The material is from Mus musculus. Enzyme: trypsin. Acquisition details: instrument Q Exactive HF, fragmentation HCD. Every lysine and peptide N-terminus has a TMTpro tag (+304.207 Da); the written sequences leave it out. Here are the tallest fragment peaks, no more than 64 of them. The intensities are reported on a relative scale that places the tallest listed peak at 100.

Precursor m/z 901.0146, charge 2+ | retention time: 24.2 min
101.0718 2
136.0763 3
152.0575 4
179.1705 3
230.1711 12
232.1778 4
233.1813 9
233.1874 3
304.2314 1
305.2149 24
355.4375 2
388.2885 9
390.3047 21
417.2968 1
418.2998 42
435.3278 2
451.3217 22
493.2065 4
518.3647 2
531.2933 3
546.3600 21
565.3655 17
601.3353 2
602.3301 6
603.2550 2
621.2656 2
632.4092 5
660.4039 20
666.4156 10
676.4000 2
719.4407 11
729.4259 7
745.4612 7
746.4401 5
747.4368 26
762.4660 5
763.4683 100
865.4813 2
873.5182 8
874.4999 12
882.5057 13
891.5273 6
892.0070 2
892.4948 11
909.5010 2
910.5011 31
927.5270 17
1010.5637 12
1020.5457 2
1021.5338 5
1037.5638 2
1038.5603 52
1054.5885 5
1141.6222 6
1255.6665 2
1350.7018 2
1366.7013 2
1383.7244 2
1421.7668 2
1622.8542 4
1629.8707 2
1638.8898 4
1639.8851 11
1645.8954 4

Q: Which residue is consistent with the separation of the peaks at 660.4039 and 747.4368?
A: The gap amounts to 87.0329; the matching residue is serine (S) at residue mass 87.0320.

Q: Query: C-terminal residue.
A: K = lysine.

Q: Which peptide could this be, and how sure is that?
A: LQNSYQPTNK 99%

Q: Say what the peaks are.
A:
451.3217,y1 +K
565.3655,y2 +N
666.4156,y3 +T
763.4683,y4 +P
891.5273,y5 +Q
1054.5885,y6 +Y
1141.6222,y7 +S
1255.6665,y8 +N
1383.7244,y9 +Q
418.2998,b1 +L
546.3600,b2 +Q
660.4039,b3 +N
747.4368,b4 +S
910.5011,b5 +Y
1038.5603,b6 +Q
1350.7018,b9 +PTN
745.4612,y4-H2O
746.4401,y4-NH3
873.5182,y5-H2O
874.4999,y5-NH3
1037.5638,y6-NH3
1366.7013,y9-NH3
729.4259,b4-H2O
1020.5457,b6-H2O
1021.5338,b6-NH3
390.3047,a1
518.3647,a2
632.4092,a3
719.4407,a4
882.5057,a5
1010.5637,a6
892.0070,precursor-H2O^2
892.4948,precursor-NH3^2
493.2065,int QNSY
101.0718,imm. Q
136.0763,imm. Y
305.2149,tag ion

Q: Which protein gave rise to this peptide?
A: Probable ATP-dependent RNA helicase DDX46 (Ddx46, Q569Z5), residues 1017 to 1026.

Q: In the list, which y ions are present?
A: y1, y2, y3, y4, y5, y6, y7, y8 and y9.

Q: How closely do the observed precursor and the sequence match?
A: A theoretical m/z of 901.0086 puts the error at +6.6 ppm.

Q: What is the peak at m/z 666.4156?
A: For m/z 666.4156, the assignment is y3: the last 3 residues (TNK), charge 1+.